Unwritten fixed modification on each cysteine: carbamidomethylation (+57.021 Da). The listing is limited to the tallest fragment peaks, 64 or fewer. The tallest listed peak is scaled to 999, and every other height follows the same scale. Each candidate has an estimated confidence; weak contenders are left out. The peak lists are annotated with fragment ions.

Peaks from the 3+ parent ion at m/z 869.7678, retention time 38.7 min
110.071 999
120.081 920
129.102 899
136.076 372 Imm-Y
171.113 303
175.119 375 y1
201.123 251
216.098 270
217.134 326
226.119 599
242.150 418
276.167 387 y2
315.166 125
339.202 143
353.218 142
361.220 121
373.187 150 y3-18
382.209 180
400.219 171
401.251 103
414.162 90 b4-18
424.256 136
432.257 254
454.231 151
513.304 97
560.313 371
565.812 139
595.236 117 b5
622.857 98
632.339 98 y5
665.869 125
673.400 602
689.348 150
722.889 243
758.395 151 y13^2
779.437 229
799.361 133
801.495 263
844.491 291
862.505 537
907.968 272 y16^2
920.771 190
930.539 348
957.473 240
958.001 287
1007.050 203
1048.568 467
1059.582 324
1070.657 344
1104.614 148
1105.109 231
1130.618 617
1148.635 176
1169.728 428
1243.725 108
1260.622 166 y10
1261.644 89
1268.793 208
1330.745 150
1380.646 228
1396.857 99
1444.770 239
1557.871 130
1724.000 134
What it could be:
* DTSQYVVGELAALENEQKQIDTR, probable
Mods: none | Elemental formula: C110H179N31O42 | Calculated mass: 2606.2824 Da | Bonds covered: 7 of 22 | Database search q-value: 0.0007 | Protein match: EH domain-binding protein 1 (EHBP1, Q8NDI1) | Organism: Homo sapiens | Precursor neutral mass: 2606.282 Da | Order not fixed by the main ion series: D1-Y5, G8-L10, A11-L13, E14-K18, Q19-D21

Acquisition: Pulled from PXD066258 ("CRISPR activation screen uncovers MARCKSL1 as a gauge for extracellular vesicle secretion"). Sampled organism(s): Homo sapiens. Protease used: trypsin. Peptides were fragmented with HCD.